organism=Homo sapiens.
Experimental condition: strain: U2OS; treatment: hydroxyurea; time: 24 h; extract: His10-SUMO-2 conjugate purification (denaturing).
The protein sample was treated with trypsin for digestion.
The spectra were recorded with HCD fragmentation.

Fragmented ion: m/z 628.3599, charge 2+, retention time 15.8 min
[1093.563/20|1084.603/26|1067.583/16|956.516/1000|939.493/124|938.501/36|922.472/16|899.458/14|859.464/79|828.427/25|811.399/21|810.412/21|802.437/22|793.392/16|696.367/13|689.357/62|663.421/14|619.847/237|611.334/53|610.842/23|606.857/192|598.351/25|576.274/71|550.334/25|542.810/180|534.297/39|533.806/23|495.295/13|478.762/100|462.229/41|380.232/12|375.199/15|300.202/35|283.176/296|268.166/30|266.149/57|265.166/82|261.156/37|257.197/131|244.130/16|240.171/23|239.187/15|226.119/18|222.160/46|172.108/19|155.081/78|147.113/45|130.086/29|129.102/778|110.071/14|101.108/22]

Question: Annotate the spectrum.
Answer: 101.108 -> imm(K) | 129.102 -> y1-H2O | 130.086 -> y1-NH3 | 147.113 -> y1 | 155.081 -> PG internal | 172.108 -> b1 | 244.130 -> y2-NH3 | 261.156 -> y2 | 268.166 -> PGL internal | 283.176 -> b2-NH3 | 300.202 -> b2 | 375.199 -> y3 | 380.232 -> b3-NH3 | 462.229 -> y4 | 478.762 -> y9^2 | 495.295 -> PGLLN internal | 533.806 -> y10-H2O^2 | 534.297 -> y10-NH3^2 | 542.810 -> y10^2 | 550.334 -> b5-NH3 | 576.274 -> y5 | 619.847 -> precursor-NH3^2 | 663.421 -> b6-NH3 | 689.357 -> y6 | 802.437 -> y7 | 859.464 -> y8 | 938.501 -> y9-H2O | 939.493 -> y9-NH3 | 956.516 -> y9 | 1067.583 -> y10-NH3 | 1084.603 -> y10

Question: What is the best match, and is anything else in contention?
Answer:
1. [Carbamyl]-KKPGLLNSNNK 0.99